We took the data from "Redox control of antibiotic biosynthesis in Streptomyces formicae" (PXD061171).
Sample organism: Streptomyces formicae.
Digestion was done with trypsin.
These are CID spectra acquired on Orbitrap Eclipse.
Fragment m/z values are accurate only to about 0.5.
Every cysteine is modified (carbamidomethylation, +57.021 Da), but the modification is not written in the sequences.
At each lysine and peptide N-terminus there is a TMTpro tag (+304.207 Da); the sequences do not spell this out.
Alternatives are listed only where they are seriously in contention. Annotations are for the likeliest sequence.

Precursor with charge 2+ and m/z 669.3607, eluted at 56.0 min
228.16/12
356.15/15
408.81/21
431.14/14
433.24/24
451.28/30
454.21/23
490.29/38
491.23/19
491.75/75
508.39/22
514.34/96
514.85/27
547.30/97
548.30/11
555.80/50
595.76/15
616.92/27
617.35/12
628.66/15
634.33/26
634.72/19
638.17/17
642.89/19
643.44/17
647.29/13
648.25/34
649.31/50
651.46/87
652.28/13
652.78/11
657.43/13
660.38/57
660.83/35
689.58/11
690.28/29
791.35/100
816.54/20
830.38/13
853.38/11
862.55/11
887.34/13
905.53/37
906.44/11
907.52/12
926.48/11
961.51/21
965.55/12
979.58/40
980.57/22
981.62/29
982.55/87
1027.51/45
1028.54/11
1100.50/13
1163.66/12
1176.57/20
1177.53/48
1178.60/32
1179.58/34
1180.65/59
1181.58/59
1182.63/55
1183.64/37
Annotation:
| m/z | ion |
|---|---|
| 547.30 | y5 |
| 905.53 | y8 +GWD |
| 433.24 | b1 +Q |
| 490.29 | b2 +G |
| 791.35 | b4 +WD |
| 862.55 | b5 +A |
| 961.51 | b6 +V |
| 1163.66 | b8 +TT |
| 830.38 | y7-H2O |
| 887.34 | y8-H2O |
| 648.25 | a3 |
| 660.38 | prec-H2O 2+ |
| 548.30 | y5 iso1 |
| 906.44 | y8 iso1 |
Sequences that fit:
1. QGWDAVTTR [99%]
Matched intensity: 24%; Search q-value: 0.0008; From protein: Transcriptional regulator, TetR family (KY5_3436c, A0A291QAH8); Location: 29-37; Protein's organism: Streptomyces formicae; Precursor neutral mass: 1336.707 Da; Stretches of unproven order: W3-D4